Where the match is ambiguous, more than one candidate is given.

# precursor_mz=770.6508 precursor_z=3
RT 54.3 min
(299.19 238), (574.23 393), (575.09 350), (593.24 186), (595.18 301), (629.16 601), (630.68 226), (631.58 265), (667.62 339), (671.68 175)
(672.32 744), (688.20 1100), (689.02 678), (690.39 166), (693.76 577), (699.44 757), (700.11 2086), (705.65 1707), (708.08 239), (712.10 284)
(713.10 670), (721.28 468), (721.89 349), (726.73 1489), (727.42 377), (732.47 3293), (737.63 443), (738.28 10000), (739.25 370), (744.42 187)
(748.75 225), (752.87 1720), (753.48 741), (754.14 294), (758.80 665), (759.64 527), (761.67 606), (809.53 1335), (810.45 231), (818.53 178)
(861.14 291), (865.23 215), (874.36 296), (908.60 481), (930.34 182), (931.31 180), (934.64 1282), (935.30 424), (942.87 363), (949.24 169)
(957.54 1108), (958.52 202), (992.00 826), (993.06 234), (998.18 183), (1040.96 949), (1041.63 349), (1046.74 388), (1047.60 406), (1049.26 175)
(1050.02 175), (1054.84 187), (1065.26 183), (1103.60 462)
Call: NDS(ph)S(ph)ELEDLSELEDLKDAK
ID confidence: confident, 99%
Mods: phosphorylation on S3 and phosphorylation on S4
Elemental formula: C88H146N22O46P2
Calculated mass: 2308.9237 Da
Precursor mass error: +3.0 ppm
Backbone bonds with an ion: 6 of 18
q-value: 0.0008
Protein: SWI/SNF-related matrix-associated actin-dependent regulator of chromatin subfamily A containing DEAD/H box 1 (Smarcad1, Q04692)
Organism: Mus musculus
Observed mass: 2308.931 Da
Matched peaks: 299.19 = b3-H3PO4; 595.18 = b5-H3PO4; 672.32 = y6-NH3; 688.20 = y12++; 700.11 = y18-H3PO4+++; 708.08 = b6-H3PO4; 726.73 = y18-H2O+++; 732.47 = y18+++; 738.28 = precursor-H3PO4+++; 752.87 = y13++; 809.53 = y14++; 908.60 = y16-H3PO4++; 935.30 = b7; 957.54 = y16++; 992.00 = y17-H3PO4++; 1040.96 = y17++

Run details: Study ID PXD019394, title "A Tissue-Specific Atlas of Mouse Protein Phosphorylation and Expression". Source species: Mus musculus. The sample: run type: fraction series; material: testis; extract: phosphopeptides, SCX-IMAC enrichment; fraction: 4. Proteolysis was carried out with trypsin. These are CID spectra acquired on LTQ Orbitrap. Fragment m/z values are accurate only to about 0.5.